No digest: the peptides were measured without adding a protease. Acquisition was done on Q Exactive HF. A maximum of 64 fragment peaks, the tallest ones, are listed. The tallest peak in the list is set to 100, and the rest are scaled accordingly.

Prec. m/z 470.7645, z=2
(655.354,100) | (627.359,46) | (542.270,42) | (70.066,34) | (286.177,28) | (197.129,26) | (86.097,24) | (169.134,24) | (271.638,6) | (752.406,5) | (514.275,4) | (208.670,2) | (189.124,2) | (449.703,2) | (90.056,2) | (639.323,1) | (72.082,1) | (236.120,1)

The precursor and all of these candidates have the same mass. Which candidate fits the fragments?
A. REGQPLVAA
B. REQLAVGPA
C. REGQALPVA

C, namely REGQALPVA. The counts of b and y ions that match are 2 for A, 1 for B and 8 for C.

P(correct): 99%
Assigned peaks: y(1) 90.056 | y(2) 189.124 | y(3) 286.177 | b(4)++ 236.120 | b(5) 542.270 | b(5)++ 271.638 | b(6) 655.354 | b(7) 752.406 | a(5) 514.275 | a(6) 627.359 | internal-PV-CO 169.134 | internal-PV 197.129 | P immonium 70.066 | V immonium 72.082 | L/I immonium 86.097